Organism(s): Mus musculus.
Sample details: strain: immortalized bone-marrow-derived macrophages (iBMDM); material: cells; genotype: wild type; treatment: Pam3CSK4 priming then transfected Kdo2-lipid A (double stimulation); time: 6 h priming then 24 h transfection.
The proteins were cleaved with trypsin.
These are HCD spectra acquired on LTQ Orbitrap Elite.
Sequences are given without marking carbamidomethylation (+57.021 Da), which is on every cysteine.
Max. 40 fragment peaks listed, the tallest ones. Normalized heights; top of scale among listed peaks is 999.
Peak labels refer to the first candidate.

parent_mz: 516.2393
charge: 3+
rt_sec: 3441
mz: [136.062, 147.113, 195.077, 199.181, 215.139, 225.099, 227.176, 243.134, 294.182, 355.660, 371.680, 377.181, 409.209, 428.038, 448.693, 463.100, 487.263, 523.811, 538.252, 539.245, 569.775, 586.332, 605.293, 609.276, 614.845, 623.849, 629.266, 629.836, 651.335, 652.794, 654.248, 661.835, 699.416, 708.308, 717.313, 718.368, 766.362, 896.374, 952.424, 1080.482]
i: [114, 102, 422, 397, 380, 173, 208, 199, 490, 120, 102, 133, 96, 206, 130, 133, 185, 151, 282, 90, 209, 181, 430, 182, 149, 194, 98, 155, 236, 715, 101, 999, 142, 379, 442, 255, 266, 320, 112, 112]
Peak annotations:
y(1) +K	147.113
y(2) +F	294.182
y(3) +D	409.209
y(4) +E	538.252
y(5) +I	651.335
y(6) +D	766.362
y(8) +DA	952.424
y(9) +Q	1080.482
y(10)^2 +H	609.276
y(11)^2 +S	652.794
y(12)^2 +E	717.313
b(2) +LE	243.134
b(6)^2	355.660
b(8) +AD	896.374
b(8)^2	448.693
y(12)-H2O^2	708.308
a(2)	215.139
int SH	225.099
Interpretation: LESHQDADIEDFK
Estimated confidence: confident, 99%
Intensity explained: 48%
Backbone bonds with an ion: 12 of 12
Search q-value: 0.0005
Taxon: Mus musculus